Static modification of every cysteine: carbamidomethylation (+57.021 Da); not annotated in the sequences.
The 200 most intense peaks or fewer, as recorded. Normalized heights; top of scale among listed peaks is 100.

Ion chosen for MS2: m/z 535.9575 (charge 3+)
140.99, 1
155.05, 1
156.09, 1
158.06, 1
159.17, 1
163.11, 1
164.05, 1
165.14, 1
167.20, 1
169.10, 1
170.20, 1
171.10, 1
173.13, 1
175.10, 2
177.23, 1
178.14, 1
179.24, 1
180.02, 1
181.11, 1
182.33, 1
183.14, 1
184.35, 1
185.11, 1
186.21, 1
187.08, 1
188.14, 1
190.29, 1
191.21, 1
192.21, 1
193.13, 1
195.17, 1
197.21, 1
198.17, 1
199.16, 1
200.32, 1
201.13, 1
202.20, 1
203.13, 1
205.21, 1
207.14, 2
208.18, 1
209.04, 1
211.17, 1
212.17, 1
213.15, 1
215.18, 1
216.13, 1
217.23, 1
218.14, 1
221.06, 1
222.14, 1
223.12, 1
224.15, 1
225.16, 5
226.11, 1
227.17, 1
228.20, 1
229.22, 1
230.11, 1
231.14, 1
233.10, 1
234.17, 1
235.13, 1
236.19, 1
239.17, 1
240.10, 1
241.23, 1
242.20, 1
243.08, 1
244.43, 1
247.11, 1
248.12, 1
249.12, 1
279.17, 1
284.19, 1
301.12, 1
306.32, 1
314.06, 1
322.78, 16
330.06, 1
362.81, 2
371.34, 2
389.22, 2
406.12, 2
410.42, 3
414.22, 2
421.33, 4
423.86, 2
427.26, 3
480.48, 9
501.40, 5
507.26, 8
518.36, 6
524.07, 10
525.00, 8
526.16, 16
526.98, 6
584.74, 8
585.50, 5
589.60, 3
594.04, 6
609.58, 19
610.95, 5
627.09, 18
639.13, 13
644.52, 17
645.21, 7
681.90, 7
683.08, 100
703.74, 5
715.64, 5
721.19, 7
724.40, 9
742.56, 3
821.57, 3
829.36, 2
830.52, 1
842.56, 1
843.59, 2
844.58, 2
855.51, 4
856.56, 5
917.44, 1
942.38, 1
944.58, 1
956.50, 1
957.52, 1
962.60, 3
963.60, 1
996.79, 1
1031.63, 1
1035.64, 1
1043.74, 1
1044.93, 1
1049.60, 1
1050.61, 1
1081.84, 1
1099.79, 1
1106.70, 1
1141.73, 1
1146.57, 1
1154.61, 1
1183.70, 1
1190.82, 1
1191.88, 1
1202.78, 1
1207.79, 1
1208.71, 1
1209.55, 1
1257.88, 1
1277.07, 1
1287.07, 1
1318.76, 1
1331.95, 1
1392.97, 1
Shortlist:
- [Delta:H(2)C(2)]-SKFEELSDSLIRR (85%)
Modified residues: an acetaldehyde adduct on the N-terminus
Calculated monoisotopic mass: 1604.8522 Da
Precursor mass error: -1.0 ppm
Explained intensity: 43%
Cleavages seen: 6 of 12
Protein match: Chaperone protein DnaK (dnaK, A6QHC3)
Neutral mass: 1604.851 Da
Fragment matches: y5 (644.52); y5²⁺ (322.78); y7²⁺ (423.86); y8²⁺ (480.48); y10²⁺ (609.58); y11²⁺ (683.08); b4 (518.36); b8 (962.60); y3-NH3 (427.26); b2-NH3 (225.16); b8+i (963.60)

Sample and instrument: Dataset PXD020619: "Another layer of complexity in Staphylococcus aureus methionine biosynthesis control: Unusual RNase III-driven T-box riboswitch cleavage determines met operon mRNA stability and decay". Sample: Staphylococcus aureus subsp. aureus str. Newman. Recorded for this sample: strain: Newman; material: cells; medium: chemically defined medium without methionine; treatment: methionine addition after methionine deprivation; dose: 10 mM methionine. Digestion was done with trypsin. Fragments were measured at unit resolution, so match them within 0.5 m/z.